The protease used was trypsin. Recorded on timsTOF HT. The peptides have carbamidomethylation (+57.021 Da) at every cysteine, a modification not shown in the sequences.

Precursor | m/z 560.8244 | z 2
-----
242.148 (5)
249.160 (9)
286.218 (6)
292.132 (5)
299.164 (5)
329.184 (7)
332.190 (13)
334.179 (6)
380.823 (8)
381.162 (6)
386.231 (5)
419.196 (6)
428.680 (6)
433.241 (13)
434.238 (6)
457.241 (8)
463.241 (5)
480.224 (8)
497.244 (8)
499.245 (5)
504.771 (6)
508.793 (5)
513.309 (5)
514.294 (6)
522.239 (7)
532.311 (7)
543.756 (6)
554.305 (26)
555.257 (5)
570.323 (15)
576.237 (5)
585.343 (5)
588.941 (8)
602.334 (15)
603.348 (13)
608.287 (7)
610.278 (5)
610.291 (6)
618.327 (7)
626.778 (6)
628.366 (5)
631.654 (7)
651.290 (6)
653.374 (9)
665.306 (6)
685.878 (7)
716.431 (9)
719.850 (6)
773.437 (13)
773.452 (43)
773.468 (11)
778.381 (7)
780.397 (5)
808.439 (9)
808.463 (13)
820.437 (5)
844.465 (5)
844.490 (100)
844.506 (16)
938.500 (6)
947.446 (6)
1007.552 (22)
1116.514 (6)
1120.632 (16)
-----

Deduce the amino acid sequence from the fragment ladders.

Precursor m/z 560.8244 at 2+ works out to 1119.634 Da neutral mass.

Series: y; read from: C-terminus; start: water plus a proton (19.018):
y 332.190: +313.172 = a gap, left open
y 433.241: +101.051 = T
y 532.311: +99.070 = V
y 603.348: +71.037 = A
y 716.431: +113.083 = L/I
y 773.452: +57.021 = G
y 844.490: +71.038 = A
y 1007.552: +163.062 = Y
The whole peptide (MH+) lies 113.09 above the last y ion, matching L/I

These steps get as far as LYAGLAVT<313.172>, leaving the gaps open. Mass does not tell L from I, so L stands for either.

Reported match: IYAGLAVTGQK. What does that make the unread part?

- GQK: calculated 313.175, observed 313.172
The whole peptide comes to 1119.629 Da, against 1119.634 measured.

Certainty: 0.99
Annotated peaks: int(AGL) 242.148, a2 249.160, int(YAG) 292.132, int(AVTG) 329.184, y3 332.190, y4 433.241, y5-H2O 514.294, y5 532.311, y6 603.348, y7 716.431, y8 773.452, y9 844.490, y10 1007.552, prec 1120.632